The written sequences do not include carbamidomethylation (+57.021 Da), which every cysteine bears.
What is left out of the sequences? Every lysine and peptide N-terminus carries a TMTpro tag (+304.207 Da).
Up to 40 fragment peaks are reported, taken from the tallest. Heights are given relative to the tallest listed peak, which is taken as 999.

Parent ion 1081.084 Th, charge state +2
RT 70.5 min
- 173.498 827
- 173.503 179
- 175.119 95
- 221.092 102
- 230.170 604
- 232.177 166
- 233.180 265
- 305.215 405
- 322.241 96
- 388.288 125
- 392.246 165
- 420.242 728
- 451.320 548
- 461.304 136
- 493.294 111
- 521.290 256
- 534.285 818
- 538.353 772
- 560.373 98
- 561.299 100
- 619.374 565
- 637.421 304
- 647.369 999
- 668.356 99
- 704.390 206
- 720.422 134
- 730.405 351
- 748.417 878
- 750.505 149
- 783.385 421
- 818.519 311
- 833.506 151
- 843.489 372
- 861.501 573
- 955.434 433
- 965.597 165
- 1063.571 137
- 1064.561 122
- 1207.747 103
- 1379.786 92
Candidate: SEFDGDLQSQLVSK
Est. probability: 99%
Not ruled out: -
Mods: only the fixed ones
Calculated mass: 2160.1560 Da
Cleavages seen: 10 of 13
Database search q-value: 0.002
Order taken from the database: G5-D6, L7-Q8, S9-Q10
Annotated peaks: 305.215 = intact tag, 392.246 = b1, 451.320 = y1, 493.294 = a2, 521.290 = b2, 538.353 = y2, 637.421 = y3, 668.356 = b3, 750.505 = y4, 783.385 = b4, 955.434 = b6, 965.597 = y6

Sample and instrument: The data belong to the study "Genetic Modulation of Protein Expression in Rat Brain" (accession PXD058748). Organism(s): Rattus norvegicus. Recorded for this sample: material: whole brain. Cleavage enzyme: trypsin. Peptides were fragmented with HCD and the spectra were recorded on Orbitrap Fusion.